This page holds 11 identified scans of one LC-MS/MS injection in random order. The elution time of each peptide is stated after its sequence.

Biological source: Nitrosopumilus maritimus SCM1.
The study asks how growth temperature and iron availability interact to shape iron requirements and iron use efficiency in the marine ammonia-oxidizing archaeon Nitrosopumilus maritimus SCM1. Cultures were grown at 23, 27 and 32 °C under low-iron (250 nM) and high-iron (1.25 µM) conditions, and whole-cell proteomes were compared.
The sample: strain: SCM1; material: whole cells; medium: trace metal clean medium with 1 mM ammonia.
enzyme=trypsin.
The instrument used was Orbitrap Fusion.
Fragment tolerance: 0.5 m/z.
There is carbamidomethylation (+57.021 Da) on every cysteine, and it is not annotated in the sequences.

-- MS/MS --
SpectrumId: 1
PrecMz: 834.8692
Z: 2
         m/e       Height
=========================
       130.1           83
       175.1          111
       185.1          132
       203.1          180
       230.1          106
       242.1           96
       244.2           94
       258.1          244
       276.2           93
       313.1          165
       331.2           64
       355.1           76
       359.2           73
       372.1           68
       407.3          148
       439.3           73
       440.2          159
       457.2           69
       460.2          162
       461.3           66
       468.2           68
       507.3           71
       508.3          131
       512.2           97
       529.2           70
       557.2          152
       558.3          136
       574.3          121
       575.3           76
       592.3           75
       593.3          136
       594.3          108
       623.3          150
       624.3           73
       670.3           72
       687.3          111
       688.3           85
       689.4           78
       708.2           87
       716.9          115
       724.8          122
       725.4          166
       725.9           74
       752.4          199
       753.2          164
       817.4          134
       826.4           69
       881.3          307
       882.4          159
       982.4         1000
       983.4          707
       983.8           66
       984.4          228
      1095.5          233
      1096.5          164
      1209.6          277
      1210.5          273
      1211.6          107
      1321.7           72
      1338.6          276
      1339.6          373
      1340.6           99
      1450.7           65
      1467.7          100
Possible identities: {"TTQENITEEDTMEK": "99%"}
Annotation:
982.4 y8
983.4 y8 M+1
881.3 y7
1209.6 y10
1338.6 y11
258.1 y2-H2O
1095.5 y9
752.4 y6
203.1 b2
313.1 b3-H2O
1096.5 y9 M+1
460.2 b4
882.4 y7 M+1
557.2 b5-NH3
623.3 y5
407.3 y3
185.1 b2-H2O
508.3 y4
724.8 y12-H2O^2
574.3 b5
175.1 a2
687.3 b6
276.2 y2
130.1 y1-NH3
624.3 y5 M+1
1321.7 y11-NH3
670.3 b6-NH3
461.3 b4 M+1
331.2 b3
tR = 10.8 min

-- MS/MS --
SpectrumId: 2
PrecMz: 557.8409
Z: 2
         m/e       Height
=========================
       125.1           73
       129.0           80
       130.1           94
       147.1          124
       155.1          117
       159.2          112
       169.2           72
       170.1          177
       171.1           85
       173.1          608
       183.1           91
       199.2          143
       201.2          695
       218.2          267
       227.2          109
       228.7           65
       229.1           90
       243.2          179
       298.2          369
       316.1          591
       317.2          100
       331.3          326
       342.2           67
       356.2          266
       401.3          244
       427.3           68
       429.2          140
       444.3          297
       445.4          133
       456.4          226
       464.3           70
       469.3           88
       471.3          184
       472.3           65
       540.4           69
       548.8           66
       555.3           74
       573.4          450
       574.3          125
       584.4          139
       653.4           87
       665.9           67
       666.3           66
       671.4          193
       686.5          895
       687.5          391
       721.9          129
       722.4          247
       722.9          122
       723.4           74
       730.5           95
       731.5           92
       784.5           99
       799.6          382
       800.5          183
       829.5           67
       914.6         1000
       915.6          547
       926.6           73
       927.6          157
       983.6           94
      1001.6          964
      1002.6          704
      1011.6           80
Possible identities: {"LSDILEIIAK": "99%"}
Annotation:
914.6 y8
1001.6 y9
686.5 y6
1002.6 y9 M+1
201.2 b2
173.1 a2
316.1 b3
915.6 y8 M+1
573.4 y5
687.5 y6 M+1
799.6 y7
298.2 b3-H2O
331.3 y3
444.3 y4
218.2 y2
401.3 a4
671.4 b6
800.5 y7 M+1
429.2 b4
574.3 y5 M+1
147.1 y1
784.5 b7
983.6 y9-H2O
130.1 y1-NH3
183.1 b2-H2O
653.4 b6-H2O
129.0 y1-H2O
555.3 y5-H2O
427.3 y4-NH3
548.8 precursor-H2O^2
tR = 43.2 min

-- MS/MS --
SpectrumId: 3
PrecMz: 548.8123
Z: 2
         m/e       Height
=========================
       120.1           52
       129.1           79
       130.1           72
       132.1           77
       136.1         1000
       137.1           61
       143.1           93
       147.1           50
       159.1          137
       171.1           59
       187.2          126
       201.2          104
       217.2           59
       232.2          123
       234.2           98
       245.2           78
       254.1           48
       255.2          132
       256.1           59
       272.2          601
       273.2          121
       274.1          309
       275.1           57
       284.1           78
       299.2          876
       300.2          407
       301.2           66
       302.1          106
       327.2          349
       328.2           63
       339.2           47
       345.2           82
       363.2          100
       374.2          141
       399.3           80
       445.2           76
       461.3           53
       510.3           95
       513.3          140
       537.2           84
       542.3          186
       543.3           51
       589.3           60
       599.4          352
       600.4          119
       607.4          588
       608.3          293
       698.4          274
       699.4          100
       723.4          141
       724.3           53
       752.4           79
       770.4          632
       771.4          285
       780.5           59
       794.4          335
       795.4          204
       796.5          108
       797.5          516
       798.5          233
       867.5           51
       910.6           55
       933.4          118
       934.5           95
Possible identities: {"WIVVGPPNSK": "99%"}
Annotation:
272.2 a2
797.5 y8
599.4 y6
698.4 y7
798.5 y8 M+1
542.3 y5
600.4 y6 M+1
933.4 b9-NH3
699.4 y7 M+1
234.2 y2
537.2 b5-H2O
399.3 b3
129.1 y1-H2O
445.2 y4
217.2 y2-NH3
780.5 y8-NH3
910.6 y9
543.3 y5 M+1
147.1 y1
tR = 24.3 min

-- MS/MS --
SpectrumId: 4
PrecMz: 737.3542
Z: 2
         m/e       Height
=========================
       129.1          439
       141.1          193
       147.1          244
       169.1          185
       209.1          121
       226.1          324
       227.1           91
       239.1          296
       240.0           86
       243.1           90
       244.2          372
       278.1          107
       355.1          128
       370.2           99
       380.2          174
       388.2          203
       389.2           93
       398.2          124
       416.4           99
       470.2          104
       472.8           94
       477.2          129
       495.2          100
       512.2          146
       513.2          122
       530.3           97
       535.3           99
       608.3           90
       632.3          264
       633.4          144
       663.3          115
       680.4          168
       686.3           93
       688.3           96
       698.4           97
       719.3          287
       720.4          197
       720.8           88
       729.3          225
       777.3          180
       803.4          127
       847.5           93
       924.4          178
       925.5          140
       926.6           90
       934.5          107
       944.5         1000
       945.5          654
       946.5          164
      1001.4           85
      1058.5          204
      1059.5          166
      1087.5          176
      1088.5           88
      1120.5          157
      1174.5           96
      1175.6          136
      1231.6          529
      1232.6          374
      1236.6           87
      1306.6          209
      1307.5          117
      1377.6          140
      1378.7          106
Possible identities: {"EGTQNPQSPFGSPK": "99%"}
Annotation:
944.5 y9
945.5 y9 M+1
129.1 y1-H2O
244.2 y2
226.1 y2-H2O
719.3 y7
632.3 y6
147.1 y1
1058.5 y10
388.2 y4
169.1 b2-H2O
1059.5 y10 M+1
512.2 b5-H2O
633.4 y6 M+1
398.2 b4-H2O
370.2 y4-H2O
535.3 y5
530.3 b5
472.8 y9^2
847.5 y8
tR = 11.7 min

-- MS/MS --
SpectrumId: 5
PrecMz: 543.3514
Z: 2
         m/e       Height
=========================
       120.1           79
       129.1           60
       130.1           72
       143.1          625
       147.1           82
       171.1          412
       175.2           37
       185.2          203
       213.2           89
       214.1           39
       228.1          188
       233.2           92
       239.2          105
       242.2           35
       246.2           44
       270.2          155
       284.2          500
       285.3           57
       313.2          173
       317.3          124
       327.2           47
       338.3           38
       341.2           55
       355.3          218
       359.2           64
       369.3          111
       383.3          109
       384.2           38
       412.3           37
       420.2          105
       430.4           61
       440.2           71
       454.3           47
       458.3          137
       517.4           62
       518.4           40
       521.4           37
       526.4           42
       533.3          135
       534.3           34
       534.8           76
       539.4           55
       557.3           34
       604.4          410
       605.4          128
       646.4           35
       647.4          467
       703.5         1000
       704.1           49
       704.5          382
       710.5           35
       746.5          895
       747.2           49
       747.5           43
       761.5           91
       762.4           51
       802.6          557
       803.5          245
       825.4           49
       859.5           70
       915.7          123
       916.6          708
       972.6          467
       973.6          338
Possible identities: {"IGLVVSSIAVK": "99%"}
Annotation:
703.5 y7
143.1 a2
802.6 y8
284.2 b3
972.6 y10
171.1 b2
604.4 y6
973.6 y10 M+1
803.5 y8 M+1
355.3 a4
458.3 y9^2
605.4 y6 M+1
317.3 y3
915.7 y9
383.3 b4
147.1 y1
130.1 y1-NH3
517.4 y5
430.4 y4
129.1 y1-H2O
246.2 y2
384.2 b4 M+1
412.3 y4-H2O
tR = 29.3 min

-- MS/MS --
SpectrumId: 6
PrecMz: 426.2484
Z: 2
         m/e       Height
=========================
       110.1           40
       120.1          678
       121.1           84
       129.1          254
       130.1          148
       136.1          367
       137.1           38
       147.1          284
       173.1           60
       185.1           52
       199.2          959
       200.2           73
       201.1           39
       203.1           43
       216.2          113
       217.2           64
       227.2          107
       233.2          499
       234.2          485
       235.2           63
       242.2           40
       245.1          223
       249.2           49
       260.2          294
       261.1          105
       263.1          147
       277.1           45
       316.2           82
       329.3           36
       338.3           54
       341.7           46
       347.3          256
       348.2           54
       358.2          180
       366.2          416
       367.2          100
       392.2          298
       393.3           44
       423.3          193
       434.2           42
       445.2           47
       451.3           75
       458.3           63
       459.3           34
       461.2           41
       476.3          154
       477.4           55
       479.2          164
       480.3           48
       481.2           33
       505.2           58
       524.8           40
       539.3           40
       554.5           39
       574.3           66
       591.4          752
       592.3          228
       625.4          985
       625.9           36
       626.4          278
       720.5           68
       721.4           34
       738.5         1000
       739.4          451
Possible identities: {"IISDYLK": "98%"}
Annotation:
738.5 y6
625.4 y5
199.2 a2
739.4 y6 M+1
136.1 Y immonium
260.2 y2
147.1 y1
129.1 y1-H2O
592.3 b5
423.3 y3
227.2 b2
720.5 y6-H2O
574.3 b5-H2O
242.2 y2-H2O
tR = 19.6 min

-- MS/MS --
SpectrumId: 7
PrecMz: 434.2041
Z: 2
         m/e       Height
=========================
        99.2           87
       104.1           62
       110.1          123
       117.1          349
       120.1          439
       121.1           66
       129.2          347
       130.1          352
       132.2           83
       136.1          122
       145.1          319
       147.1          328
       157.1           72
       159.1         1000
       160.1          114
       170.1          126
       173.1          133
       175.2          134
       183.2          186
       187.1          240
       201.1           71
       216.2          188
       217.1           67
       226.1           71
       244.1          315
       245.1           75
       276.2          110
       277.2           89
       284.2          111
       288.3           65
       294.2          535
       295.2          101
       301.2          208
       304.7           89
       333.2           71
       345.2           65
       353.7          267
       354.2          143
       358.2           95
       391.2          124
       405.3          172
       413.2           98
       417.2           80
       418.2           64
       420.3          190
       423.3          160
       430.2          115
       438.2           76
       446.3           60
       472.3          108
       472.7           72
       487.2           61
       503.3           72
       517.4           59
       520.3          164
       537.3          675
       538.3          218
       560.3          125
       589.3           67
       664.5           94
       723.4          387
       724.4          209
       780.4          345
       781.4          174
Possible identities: {"SGWNEFK": "99%"}
Annotation:
159.1 W immonium
537.3 y4
294.2 y2
120.1 F immonium
723.4 y5
130.1 y1-NH3
117.1 a2
129.2 y1-H2O
780.4 y6
147.1 y1
145.1 b2
538.3 y4 M+1
724.4 y5 M+1
781.4 y6 M+1
405.3 y3-H2O
520.3 y4-NH3
423.3 y3
276.2 y2-H2O
417.2 a4
tR = 17.8 min

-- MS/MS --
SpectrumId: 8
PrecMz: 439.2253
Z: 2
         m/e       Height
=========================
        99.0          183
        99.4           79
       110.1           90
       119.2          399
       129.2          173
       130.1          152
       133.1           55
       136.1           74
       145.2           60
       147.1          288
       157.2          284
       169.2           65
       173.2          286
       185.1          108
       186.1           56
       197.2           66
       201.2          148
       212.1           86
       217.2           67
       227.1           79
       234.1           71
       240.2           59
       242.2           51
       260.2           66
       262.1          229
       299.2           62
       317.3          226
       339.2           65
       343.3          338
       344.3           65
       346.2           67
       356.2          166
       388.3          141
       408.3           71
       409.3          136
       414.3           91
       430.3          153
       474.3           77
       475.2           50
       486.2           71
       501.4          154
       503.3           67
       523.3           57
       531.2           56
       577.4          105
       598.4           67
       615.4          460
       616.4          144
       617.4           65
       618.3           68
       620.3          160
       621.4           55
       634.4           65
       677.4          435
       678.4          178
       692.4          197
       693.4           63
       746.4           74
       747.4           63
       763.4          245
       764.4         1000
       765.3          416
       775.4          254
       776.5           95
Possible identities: {"ISGPNFDK": "99%"}
Annotation:
764.4 y7
677.4 y6
765.3 y7 M+1
147.1 y1
173.2 a2
262.1 y2
678.4 y6 M+1
129.2 y1-H2O
620.3 y5
430.3 precursor-H2O^2
201.2 b2
409.3 y3
746.4 y7-H2O
598.4 b6-H2O
339.2 y6^2
240.2 b3-H2O
523.3 y4
621.4 y5 M+1
tR = 10.8 min

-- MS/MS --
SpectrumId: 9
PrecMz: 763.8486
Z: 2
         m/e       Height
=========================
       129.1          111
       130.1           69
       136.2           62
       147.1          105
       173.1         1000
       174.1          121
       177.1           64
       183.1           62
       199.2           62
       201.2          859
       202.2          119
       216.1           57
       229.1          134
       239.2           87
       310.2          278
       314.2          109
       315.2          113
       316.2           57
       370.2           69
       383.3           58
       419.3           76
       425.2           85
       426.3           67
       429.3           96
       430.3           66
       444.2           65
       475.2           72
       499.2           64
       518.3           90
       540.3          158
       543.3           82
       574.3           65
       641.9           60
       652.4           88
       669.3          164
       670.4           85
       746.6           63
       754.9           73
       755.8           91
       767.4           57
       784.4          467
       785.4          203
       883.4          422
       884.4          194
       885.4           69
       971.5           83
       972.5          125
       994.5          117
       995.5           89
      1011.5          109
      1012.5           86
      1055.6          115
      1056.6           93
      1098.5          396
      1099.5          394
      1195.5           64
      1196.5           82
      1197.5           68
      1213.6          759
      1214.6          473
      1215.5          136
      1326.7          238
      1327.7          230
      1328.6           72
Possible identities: {"SLLDSQVDEDDYK": "99%"}
Annotation:
173.1 a2
201.2 b2
1213.6 y10
1214.6 y10 M+1
784.4 y6
883.4 y7
1098.5 y9
310.2 y2
1326.7 y11
1327.7 y11 M+1
785.4 y6 M+1
884.4 y7 M+1
669.3 y5
540.3 y4
994.5 y8-NH3
129.1 y1-H2O
314.2 b3
1011.5 y8
147.1 y1
429.3 b4
995.5 y8-NH3 M+1
652.4 y5-NH3
1012.5 y8 M+1
670.4 y5 M+1
425.2 y3
1196.5 y10-NH3
754.9 precursor-H2O^2
1197.5 y10-NH3 M+1
1195.5 y10-H2O
136.2 Y immonium
183.1 b2-H2O
767.4 y6-NH3
tR = 21.2 min

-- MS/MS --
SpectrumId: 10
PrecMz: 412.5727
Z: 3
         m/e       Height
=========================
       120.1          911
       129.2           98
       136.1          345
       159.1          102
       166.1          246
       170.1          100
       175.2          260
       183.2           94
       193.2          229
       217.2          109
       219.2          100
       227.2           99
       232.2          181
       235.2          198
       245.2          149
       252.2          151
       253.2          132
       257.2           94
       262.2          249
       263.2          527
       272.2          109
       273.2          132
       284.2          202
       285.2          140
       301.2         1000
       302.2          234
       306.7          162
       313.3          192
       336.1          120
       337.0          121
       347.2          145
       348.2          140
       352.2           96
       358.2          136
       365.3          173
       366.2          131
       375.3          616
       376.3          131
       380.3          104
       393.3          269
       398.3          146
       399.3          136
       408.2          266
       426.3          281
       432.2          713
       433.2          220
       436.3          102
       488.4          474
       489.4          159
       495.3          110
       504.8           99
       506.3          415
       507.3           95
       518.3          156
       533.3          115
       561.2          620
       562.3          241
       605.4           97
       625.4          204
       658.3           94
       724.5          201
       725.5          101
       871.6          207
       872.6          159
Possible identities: {"LNHFVHLLSR": "99%"}
Annotation:
120.1 F immonium
375.3 y3
488.4 y4
175.2 y1
262.2 y2
871.6 y7
625.4 y5
724.5 y6
313.3 y5^2
365.3 b3
489.4 y4 M+1
347.2 b3-H2O
376.3 y3 M+1
495.3 b4-NH3
436.3 y7^2
725.5 y6 M+1
504.8 y8^2
183.2 b3^2
tR = 22.5 min

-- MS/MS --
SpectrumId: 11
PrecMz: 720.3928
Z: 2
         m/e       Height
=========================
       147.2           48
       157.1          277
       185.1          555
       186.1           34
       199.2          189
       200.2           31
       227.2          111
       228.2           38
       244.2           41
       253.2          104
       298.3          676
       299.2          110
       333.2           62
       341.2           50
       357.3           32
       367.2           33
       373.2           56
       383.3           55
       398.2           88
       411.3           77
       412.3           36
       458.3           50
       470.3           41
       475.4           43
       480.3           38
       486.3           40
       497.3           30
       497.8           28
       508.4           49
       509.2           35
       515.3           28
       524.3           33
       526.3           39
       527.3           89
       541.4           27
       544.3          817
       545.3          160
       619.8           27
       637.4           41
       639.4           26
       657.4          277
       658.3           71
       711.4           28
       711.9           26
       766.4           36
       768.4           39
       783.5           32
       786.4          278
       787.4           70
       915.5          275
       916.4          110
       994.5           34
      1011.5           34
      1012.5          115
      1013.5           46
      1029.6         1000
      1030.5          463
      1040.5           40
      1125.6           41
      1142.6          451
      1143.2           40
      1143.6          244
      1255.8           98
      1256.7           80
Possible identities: {"ALLINEELPNGEK": "99%"}
Annotation:
1029.6 y9
544.3 y5
298.3 b3
185.1 b2
1030.5 y9 M+1
1142.6 y10
786.4 y7
157.1 a2
657.4 y6
915.5 y8
545.3 y5 M+1
1012.5 y9-NH3
916.4 y8 M+1
1255.8 y11
527.3 y5-NH3
1256.7 y11 M+1
411.3 b4
658.3 y6 M+1
787.4 y7 M+1
333.2 y3
383.3 a4
458.3 y8^2
508.4 b5-NH3
147.2 y1
1013.5 y9-NH3 M+1
637.4 b6-NH3
1125.6 y10-NH3
526.3 y5-H2O
768.4 y7-H2O
766.4 b7-NH3
1011.5 y9-H2O
783.5 b7
497.3 a5
711.4 precursor-H2O^2
515.3 y9^2
639.4 y6-H2O
tR = 25.9 min